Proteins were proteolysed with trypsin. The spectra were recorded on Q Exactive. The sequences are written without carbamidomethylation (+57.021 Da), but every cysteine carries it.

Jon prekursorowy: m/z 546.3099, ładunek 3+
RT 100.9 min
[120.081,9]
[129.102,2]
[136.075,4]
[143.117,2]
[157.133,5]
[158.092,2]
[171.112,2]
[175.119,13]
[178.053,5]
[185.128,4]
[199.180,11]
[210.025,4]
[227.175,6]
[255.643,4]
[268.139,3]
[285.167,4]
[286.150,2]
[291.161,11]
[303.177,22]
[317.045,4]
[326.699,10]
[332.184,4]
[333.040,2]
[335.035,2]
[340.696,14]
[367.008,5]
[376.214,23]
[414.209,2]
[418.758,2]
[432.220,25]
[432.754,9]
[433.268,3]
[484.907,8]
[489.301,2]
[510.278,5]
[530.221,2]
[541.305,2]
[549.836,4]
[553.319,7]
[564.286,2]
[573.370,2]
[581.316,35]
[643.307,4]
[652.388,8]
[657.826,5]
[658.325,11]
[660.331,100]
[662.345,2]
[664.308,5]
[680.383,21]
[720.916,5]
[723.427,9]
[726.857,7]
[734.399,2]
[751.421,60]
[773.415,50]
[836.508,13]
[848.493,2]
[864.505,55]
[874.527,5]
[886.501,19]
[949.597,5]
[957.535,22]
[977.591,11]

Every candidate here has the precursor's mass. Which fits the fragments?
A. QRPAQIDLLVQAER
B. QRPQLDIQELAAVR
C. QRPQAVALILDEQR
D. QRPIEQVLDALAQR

QRPQAVALILDEQR, option C.

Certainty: 0.99
Peak labels:
660.331: y5
751.421: b7
864.505: b8
773.415: y6
581.316: b5
432.220: y3
376.214: b7++
303.177: y2
957.535: y8
680.383: b6
886.501: y7
340.696: b6++
175.119: y1
836.508: a8
199.180: LI-CO internal
291.161: b5++
977.591: b9
723.427: a7
432.754: b8++
652.388: a6
553.319: a5
227.175: LI internal
157.133: AL-CO internal
510.278: b4
949.597: a9
643.307: y5-NH3
285.167: b2
332.184: b6-NH3++
185.128: AL internal
255.643: b4++
268.139: b2-NH3
286.150: y2-NH3
530.221: y4-NH3
414.209: y3-H2O
143.117: AV-CO internal
734.399: b7-NH3
489.301: b9++
564.286: b5-NH3
171.112: AV internal
158.092: y1-NH3